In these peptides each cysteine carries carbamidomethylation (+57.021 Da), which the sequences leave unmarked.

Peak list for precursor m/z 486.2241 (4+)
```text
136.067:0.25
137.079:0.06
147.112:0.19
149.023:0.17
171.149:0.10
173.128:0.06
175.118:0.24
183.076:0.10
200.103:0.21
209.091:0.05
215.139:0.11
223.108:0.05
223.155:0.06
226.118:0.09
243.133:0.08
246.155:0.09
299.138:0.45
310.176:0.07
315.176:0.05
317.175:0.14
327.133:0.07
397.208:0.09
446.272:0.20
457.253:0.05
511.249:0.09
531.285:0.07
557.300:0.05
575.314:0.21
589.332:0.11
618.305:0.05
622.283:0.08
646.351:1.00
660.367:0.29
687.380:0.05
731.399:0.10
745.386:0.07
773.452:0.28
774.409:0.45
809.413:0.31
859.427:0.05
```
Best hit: DKECWERPTTQNSYK
Match confidence: strong, 90%
Formula: C82H124N24O29S
Calculated monoisotopic mass: 1940.8687 Da
Precursor error: -0.7 ppm
Intensity explained: 10%
Bond coverage: 4 of 14
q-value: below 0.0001
Observed mass: 1940.867 Da
Residues the ladder does not order: D1-Q11
Fragment ions:
y1+	147.112
b2-H2O+	226.118
y2+	310.176
y3+	397.208
y4+	511.249
y5-NH3+	622.283

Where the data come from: The material is from Schistosoma mansoni. Enzyme: trypsin.